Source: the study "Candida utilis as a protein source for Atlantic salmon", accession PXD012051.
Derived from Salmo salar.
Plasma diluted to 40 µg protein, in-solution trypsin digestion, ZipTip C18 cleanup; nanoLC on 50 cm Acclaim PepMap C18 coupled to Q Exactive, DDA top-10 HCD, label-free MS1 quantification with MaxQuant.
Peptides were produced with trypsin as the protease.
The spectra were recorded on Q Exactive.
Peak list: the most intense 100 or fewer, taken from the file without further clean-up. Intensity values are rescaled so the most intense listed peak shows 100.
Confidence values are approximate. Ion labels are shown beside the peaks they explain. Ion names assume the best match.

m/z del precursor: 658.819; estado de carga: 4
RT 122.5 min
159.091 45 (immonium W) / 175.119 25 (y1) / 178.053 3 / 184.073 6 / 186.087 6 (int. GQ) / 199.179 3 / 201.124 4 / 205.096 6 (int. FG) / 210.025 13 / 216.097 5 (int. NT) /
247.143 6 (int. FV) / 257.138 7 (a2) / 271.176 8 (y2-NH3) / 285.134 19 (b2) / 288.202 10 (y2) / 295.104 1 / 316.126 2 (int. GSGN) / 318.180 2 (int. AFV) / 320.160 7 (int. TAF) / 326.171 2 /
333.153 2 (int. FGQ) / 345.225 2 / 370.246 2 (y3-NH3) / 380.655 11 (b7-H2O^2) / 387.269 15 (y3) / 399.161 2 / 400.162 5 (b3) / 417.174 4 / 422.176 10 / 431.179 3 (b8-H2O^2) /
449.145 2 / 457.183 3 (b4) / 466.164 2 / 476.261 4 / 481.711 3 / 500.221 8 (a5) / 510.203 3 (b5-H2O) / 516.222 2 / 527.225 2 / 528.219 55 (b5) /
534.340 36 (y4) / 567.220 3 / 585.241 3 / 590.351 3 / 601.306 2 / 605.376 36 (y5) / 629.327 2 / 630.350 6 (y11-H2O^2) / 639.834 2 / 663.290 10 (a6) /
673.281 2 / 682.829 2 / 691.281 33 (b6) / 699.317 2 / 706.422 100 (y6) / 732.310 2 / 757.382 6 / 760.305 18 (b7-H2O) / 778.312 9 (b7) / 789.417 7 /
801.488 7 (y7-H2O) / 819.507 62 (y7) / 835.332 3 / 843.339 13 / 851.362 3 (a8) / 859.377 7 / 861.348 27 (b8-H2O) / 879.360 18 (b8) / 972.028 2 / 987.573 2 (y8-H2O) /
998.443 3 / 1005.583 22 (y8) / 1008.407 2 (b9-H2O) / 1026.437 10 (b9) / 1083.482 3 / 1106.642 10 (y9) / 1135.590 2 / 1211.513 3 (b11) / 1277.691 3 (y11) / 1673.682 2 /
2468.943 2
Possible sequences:
1. HFDGAYSTFGQGSGNTWLTAFVLR	almost certain, 99%
Modified residues: none; Monoisotopic mass: 2631.2506 Da; Explained intensity: 83%; Bond coverage: 19 of 23; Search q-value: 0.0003; Order not fixed by the main ion series: H1-F2, G10-Q11, G12-S13, G14-N15